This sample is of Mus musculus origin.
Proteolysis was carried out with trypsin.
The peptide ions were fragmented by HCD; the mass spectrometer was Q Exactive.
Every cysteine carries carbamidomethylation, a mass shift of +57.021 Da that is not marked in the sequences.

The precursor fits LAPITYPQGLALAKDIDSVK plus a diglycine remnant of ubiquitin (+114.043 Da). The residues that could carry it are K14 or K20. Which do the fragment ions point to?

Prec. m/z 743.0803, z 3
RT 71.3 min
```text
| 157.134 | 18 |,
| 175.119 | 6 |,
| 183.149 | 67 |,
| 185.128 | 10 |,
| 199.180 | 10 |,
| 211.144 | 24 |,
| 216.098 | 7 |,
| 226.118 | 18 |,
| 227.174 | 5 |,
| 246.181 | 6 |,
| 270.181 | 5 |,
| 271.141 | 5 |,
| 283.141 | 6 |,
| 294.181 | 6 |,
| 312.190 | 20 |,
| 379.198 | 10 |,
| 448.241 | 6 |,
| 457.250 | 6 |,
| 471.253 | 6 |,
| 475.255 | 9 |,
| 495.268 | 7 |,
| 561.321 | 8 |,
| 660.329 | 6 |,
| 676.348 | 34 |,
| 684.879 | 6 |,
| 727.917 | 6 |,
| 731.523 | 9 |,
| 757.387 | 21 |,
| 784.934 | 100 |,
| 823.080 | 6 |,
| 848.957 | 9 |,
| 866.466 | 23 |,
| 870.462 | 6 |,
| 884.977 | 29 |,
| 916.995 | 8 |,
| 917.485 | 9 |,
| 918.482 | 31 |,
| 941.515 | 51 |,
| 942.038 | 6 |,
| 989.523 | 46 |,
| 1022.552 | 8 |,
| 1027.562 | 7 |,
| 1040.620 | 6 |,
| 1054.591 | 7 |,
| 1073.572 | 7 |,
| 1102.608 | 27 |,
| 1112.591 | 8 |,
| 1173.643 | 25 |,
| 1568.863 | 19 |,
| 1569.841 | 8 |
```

The modification lies on K14, hence LAPITYPQGLALAK(+114.04)DIDSVK. The fragment evidence, y4 at 448.241, y5 at 561.321 and y6 at 676.348, agrees with K14 but not with K20.

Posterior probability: 0.99
Annotated peaks:
157.134 → a2
183.149 → internal PI-CO
185.128 → b2
211.144 → internal PI
226.118 → internal PQ
246.181 → y2
283.141 → internal PQG
294.181 → internal PIT-H2O
312.190 → internal PIT
448.241 → y4
471.253 → internal K(+114.04)DI
475.255 → internal PITY
495.268 → y8^2
561.321 → y5
676.348 → y6
784.934 → y14^2
866.466 → y15^2
916.995 → y16^2
918.482 → y7
941.515 → b9
989.523 → y8
1054.591 → b10
1102.608 → y9
1173.643 → y10
1568.863 → y14